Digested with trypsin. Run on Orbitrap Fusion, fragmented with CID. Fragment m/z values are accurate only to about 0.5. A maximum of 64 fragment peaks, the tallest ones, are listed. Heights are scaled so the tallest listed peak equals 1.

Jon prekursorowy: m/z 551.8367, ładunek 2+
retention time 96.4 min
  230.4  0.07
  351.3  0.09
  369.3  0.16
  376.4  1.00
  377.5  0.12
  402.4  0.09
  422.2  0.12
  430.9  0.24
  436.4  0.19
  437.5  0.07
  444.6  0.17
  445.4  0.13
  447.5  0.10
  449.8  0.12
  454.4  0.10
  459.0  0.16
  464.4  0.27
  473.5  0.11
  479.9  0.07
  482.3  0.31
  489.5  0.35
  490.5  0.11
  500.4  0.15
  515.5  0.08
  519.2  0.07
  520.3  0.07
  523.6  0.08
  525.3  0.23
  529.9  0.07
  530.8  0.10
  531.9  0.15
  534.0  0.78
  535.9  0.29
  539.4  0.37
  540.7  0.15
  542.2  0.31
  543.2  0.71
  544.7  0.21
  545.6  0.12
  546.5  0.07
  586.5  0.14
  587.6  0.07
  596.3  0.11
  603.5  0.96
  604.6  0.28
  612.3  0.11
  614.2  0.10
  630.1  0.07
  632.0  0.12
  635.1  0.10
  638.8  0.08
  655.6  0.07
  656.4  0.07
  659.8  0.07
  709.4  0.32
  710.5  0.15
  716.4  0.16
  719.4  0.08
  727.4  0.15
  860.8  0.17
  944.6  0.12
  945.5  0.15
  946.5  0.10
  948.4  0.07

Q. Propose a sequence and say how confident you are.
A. {"EIGSINLK(+229.16)": 0.99}

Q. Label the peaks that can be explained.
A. b4-H2O = 369.3 | y1 = 376.4 | y1 13C = 377.5 | y5++ = 402.4 | y6++ = 430.9 | b5-H2O = 482.3 | y2 = 489.5 | y2 13C = 490.5 | b5 = 500.4 | prec-H2O++ = 543.2 | y3-NH3 or a6 = 586.5 | b6-H2O = 596.3 | y3 = 603.5 | y3 13C = 604.6 | b7-H2O = 709.4 | y4 = 716.4 | b7 = 727.4 | y6 = 860.8

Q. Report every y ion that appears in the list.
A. y1, y2, y3, y4, y5 and y6.

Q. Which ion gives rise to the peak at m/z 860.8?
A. Peak m/z 860.8 -> y6: the last 6 residues (GSINLK), charge 1+.